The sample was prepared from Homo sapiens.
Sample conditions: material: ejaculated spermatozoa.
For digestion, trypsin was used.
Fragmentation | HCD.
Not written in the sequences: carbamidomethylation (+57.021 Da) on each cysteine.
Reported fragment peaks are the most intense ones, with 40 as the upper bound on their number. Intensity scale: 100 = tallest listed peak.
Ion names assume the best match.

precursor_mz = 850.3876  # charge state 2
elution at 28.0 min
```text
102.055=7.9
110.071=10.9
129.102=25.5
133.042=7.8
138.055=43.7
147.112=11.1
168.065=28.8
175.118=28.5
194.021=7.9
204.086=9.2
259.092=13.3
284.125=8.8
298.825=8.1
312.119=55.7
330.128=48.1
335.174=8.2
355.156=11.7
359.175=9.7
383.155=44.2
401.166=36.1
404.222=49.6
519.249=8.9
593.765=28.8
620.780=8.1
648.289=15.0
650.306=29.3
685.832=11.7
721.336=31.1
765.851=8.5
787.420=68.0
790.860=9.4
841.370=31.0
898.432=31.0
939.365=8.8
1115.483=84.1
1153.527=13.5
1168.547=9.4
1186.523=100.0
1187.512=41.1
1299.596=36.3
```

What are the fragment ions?
175.12 y1 +R, 404.22 y3 +TQ, 519.25 y4 +D, 648.29 y5 +E, 898.43 y7 +HL, 1115.48 y9 +GC, 1186.52 y10 +A, 593.77 y10^2, 1299.60 y11 +L, 650.31 y11^2, 685.83 y12^2 +A, 721.34 y13^2 +A, 259.09 b2 +EE, 330.13 b3 +A, 401.17 b4 +A, 312.12 b3-H2O, 383.16 b4-H2O, 102.06 a1, 841.37 p-H2O^2, 110.07 imm. H, 133.04 imm. C(cam)

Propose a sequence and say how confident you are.
EEAALAGCHLEDTQR
Match confidence: very high

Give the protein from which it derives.
Polyamine-modulated factor 1-binding protein 1 (PMFBP1, Q8TBY8), residues 491 to 505.